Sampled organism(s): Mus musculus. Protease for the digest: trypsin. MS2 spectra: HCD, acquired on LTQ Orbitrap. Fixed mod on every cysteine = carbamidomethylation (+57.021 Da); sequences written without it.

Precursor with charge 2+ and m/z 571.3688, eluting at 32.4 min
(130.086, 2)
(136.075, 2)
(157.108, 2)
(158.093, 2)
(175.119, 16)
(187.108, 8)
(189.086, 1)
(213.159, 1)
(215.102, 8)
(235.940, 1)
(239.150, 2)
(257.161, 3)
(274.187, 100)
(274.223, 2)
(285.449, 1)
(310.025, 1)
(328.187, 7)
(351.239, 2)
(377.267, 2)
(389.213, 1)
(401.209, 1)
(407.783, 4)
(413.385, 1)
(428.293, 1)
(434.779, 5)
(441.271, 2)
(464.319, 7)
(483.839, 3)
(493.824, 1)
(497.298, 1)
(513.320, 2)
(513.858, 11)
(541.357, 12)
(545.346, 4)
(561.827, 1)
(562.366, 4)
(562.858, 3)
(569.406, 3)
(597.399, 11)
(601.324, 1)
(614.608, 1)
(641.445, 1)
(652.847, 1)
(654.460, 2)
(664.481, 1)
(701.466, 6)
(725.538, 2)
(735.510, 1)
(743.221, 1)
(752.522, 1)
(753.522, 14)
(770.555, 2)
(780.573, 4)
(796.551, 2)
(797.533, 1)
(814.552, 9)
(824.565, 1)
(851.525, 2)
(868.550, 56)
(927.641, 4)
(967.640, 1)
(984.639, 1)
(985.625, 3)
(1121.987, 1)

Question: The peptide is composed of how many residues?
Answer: 9 residues.

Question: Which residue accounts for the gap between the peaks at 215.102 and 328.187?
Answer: The interval measures 113.085 and matches leucine or isoleucine (L/I), residue mass 113.084.

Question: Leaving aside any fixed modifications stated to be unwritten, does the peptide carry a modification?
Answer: Yes, the peptide bears dimethylation on K5 and dimethylation on K6.

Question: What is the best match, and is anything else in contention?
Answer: DVILK[+28.0313]K[+28.0313]DVR (0.90)

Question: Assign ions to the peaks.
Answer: 175.119 = y1, 274.187 = y2, 389.213 = y3, 545.346 = y4, 701.466 = y5, 351.239 = y5++, 814.552 = y6, 407.783 = y6++, 927.641 = y7, 464.319 = y7++, 513.858 = y8++, 215.102 = b2, 328.187 = b3, 441.271 = b4, 597.399 = b5, 753.522 = b6, 377.267 = b6++, 868.550 = b7, 434.779 = b7++, 157.108 = y1-H2O, 158.093 = y1-NH3, 257.161 = y2-NH3, 796.551 = y6-H2O, 797.533 = y6-NH3, 735.510 = b6-H2O, 851.525 = b7-NH3, 187.108 = a2, 569.406 = a5, 562.366 = precursor-H2O++, 562.858 = precursor-NH3++, 213.159 = int(VI)

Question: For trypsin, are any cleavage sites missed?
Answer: None were missed.

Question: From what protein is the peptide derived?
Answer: Neural cell adhesion molecule 1 (Ncam1, P13595), residues 157 to 165.

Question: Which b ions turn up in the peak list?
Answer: b2, b3, b4, b5, b6 and b7.